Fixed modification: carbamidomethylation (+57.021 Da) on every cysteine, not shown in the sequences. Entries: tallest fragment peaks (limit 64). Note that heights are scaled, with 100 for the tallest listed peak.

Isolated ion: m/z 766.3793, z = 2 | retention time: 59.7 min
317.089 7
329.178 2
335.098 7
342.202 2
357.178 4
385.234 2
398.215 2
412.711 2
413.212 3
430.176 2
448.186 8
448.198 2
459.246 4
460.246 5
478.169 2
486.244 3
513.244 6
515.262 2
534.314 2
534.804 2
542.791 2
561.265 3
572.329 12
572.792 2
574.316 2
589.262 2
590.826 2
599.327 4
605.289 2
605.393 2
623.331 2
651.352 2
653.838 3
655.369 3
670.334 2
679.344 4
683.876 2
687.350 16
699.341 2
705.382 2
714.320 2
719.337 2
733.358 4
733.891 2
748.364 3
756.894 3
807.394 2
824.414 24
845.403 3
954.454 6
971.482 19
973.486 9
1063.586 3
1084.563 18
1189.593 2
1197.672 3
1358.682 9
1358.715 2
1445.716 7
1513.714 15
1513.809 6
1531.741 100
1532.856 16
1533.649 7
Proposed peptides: {"SSCILFHDLFHR": 0.99}
Molecular formula: C69H102N20O18S; Calculated mass: 1530.7402 Da; Precursor error: +2.5 ppm; Matched intensity: 63%; Backbone bonds with an ion: 8 of 11; Neutral mass: 1530.744 Da; Stretches of unproven order: F10-R12
Fragment matches:
317.089 7 b3-H2O
329.178 2 unassigned
335.098 7 b3
342.202 2 unassigned
357.178 4 unassigned
385.234 2 unassigned
398.215 2 internal-LFH
412.711 2 y6++
413.212 3 unassigned
430.176 2 b4-H2O
448.186 8 b4
448.198 2 unassigned
459.246 4 y3
460.246 5 unassigned
478.169 2 unassigned
486.244 3 y7++
513.244 6 internal-LFHD
515.262 2 unassigned
534.314 2 unassigned
534.804 2 unassigned
542.791 2 y8++
561.265 3 b5
572.329 12 y4
572.792 2 unassigned
574.316 2 unassigned
589.262 2 unassigned
590.826 2 unassigned
599.327 4 y9++
605.289 2 unassigned
605.393 2 unassigned
623.331 2 unassigned
651.352 2 unassigned
653.838 3 unassigned
655.369 3 unassigned
670.334 2 y5-NH3
679.344 4 y10++
683.876 2 unassigned
687.350 16 y5
699.341 2 unassigned
705.382 2 unassigned
714.320 2 unassigned
719.337 2 unassigned
733.358 4 unassigned
733.891 2 unassigned
748.364 3 unassigned
756.894 3 unassigned
807.394 2 y6-NH3
824.414 24 y6
845.403 3 b7
954.454 6 y7-NH3
971.482 19 y7
973.486 9 unassigned
1063.586 3 unassigned
1084.563 18 y8
1189.593 2 unassigned
1197.672 3 unassigned
1358.682 9 unassigned
1358.715 2 unassigned
1445.716 7 unassigned
1513.714 15 unassigned
1513.809 6 unassigned
1531.741 100 precursor
1532.856 16 unassigned
1533.649 7 unassigned

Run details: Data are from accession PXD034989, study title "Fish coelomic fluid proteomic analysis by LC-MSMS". Cleaved with trypsin. Source instrument: timsTOF Pro.